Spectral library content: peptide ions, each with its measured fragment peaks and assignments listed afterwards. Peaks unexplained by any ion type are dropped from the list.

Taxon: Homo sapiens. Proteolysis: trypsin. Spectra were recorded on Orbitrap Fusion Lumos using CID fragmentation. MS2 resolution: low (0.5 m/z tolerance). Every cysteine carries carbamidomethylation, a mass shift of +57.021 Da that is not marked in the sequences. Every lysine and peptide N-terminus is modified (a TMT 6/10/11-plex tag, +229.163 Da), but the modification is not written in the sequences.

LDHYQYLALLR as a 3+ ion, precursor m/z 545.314
#1 175.06 2 [y1]
#2 288.18 4 [y2]
#3 298.16 16 [b3^2]
#4 379.75 21 [b4^2]
#5 401.30 9 [y3]
#6 443.78 100 [b5^2]
#7 458.29 18 [b2]
#8 459.29 3 [b2 M+1]
#9 472.33 37 [y4]
#10 473.32 4 [y4 M+1]
#11 520.35 12 [y8^2]
#12 525.23 43 [b6^2]
#13 539.41 21 [precursor-18^3]
#14 581.81 13 [b7^2]
#15 585.38 42 [y5]
#16 586.35 5 [y5 M+1]
#17 588.88 6 [y9^2]
#18 595.32 72 [b3]
#19 596.27 8 [b3 M+1]
#20 617.40 22 [b8^2]
#21 673.95 6 [b9^2]
#22 748.43 78 [y6]
#23 749.40 14 [y6 M+1]
#24 758.35 19 [b4]
#25 759.31 2 [b4 M+1]
#26 859.47 6 [y7-17]
#27 876.50 33 [y7]
#28 877.48 7 [y7 M+1]
#29 886.43 2 [b5]
#30 1039.48 4 [y8]
P(correct): 99%

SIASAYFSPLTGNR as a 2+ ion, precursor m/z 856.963
#1 289.20 9 [y2 or a1]
#2 317.25 30 [b1]
#3 346.19 4 [y3]
#4 402.30 15 [a2]
#5 412.25 9 [b2-18]
#6 430.28 44 [b2]
#7 447.22 6 [y4]
#8 473.32 6 [a3]
#9 501.35 43 [b3]
#10 570.35 10 [b4-18]
#11 588.39 43 [b4]
#12 631.43 9 [a5]
#13 640.38 12 [y6-17]
#14 641.39 16 [b5-18]
#15 657.41 42 [y6]
#16 659.42 54 [b5]
#17 727.40 5 [y7-17]
#18 744.46 45 [y7]
#19 794.47 9 [a6]
#20 822.51 62 [b6]
#21 848.14 58 [precursor-18^2]
#22 891.49 50 [y8]
#23 969.57 55 [b7]
#24 1028.61 6 [a8]
#25 1038.56 14 [b8-18]
#26 1054.56 71 [y9]
#27 1055.53 6 [y9 M+1]
#28 1056.60 77 [b8]
#29 1125.59 49 [y10]
#30 1194.62 5 [y11-18]
#31 1212.60 89 [y11]
#32 1213.63 5 [y11 M+1]
#33 1266.66 21 [b10 or y12-17]
#34 1283.65 100 [y12]
#35 1284.69 7 [y12 M+1]
#36 1367.72 9 [b11]
#37 1396.71 38 [y13]
#38 1538.75 15 [b13]
#39 1539.78 4 [b13 M+1]
P(correct): 99%

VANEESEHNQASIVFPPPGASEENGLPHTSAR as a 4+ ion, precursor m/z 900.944
#1 334.67 4 [y6^2]
#2 419.73 4 [y8^2]
#3 620.26 6 [b9^2]
#4 668.32 37 [y6]
#5 684.26 13 [b10^2]
#6 719.74 24 [b11^2]
#7 754.37 21 [b5-18]
#8 761.98 6 [y15^2]
#9 763.39 10 [b12^2 or y7-18]
#10 810.78 45 [y16^2]
#11 820.00 21 [b13^2]
#12 838.37 5 [y8]
#13 850.06 11 [y17-18^2]
#14 859.00 100 [y17^2]
#15 869.54 74 [b14^2]
#16 932.59 25 [y18^2]
#17 943.08 64 [b15^2]
#18 981.95 7 [y19^2]
#19 988.45 5 [b7]
#20 991.55 6 [b16^2]
#21 1081.35 5 [y10]
#22 1082.15 9 [y21^2]
#23 1117.63 11 [y22^2]
#24 1125.40 5 [b8]
#25 1172.69 6 [y23-18^2]
#26 1425.57 7 [y14]
#27 1467.26 4 [b26^2]
#28 1522.67 7 [y15]
#29 1619.65 6 [y16]
#30 1884.74 3 [b15]
P(correct): 99%

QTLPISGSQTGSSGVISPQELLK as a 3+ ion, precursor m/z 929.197
#1 376.23 8 [y1]
#2 478.98 7 [y6^2]
#3 489.36 7 [y2]
#4 522.49 10 [y7^2]
#5 572.38 47 [b3]
#6 573.34 13 [b3 M+1]
#7 602.40 7 [y3]
#8 657.12 3 [y10^2]
#9 694.02 6 [b12^2]
#10 731.40 3 [y4]
#11 757.07 18 [b14-18^2]
#12 766.11 5 [b14^2]
#13 782.48 21 [b5]
#14 783.49 10 [b5 M+1]
#15 806.67 9 [b15-18^2]
#16 815.36 24 [b15^2]
#17 869.51 4 [b6]
#18 871.91 27 [b16^2]
#19 915.80 9 [b17^2]
#20 956.59 34 [y6]
#21 957.60 18 [y6 M+1]
#22 1013.55 3 [b8]
#23 1043.62 100 [y7]
#24 1044.62 71 [y7 M+1]
#25 1141.56 8 [b9]
#26 1142.61 6 [b9 M+1]
#27 1156.68 27 [y8]
#28 1242.67 5 [b10]
#29 1312.77 5 [y10]
#30 1313.78 5 [y10 M+1]
#31 1386.66 3 [b12]
#32 1387.76 3 [b12 M+1]
#33 1629.72 3 [b15]
#34 1630.83 3 [b15 M+1]
#35 1742.80 4 [b16]
P(correct): 99%

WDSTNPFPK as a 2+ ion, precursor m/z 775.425
#1 376.32 14 [y1]
#2 416.25 9 [b1]
#3 473.40 100 [y2]
#4 531.31 54 [b2]
#5 590.46 9 [a3]
#6 618.38 10 [b3]
#7 620.44 7 [y3]
#8 699.51 6 [y4-18]
#9 701.48 4 [b4-18]
#10 717.52 68 [y4]
#11 719.38 15 [b4]
#12 766.65 21 [precursor-18^2]
#13 805.42 9 [a5]
#14 815.41 7 [b5-18]
#15 831.53 14 [y5]
#16 833.46 66 [b5]
#17 834.41 7 [b5 M+1]
#18 930.46 9 [b6]
#19 932.57 8 [y6]
#20 1019.55 44 [y7]
#21 1049.53 19 [a7]
#22 1060.48 4 [b7-17]
#23 1077.53 61 [b7]
#24 1134.62 17 [y8]
P(correct): 99%

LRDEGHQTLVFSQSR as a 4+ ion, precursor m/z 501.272
#1 262.12 4 [y2]
#2 312.73 18 [y5^2]
#3 389.60 60 [b8^3]
#4 390.29 9 [y3]
#5 427.26 88 [b9^3]
#6 469.31 24 [y8^2 or b6^2]
#7 477.19 40 [y4]
#8 478.25 5 [y4 M+1]
#9 481.33 4 [b2-18]
#10 533.36 11 [y9^2 or b7^2]
#11 583.88 32 [b8^2]
#12 624.27 100 [y5]
#13 625.23 17 [y5 M+1]
#14 631.41 11 [b9-18^2]
#15 640.39 67 [b9^2]
#16 680.97 14 [b10-18^2]
#17 689.81 47 [b10^2]
#18 723.33 48 [y6]
#19 724.28 11 [y6 M+1]
#20 763.47 4 [b11^2]
#21 836.38 10 [y7]
#22 837.32 3 [y7 M+1]
P(correct): 99%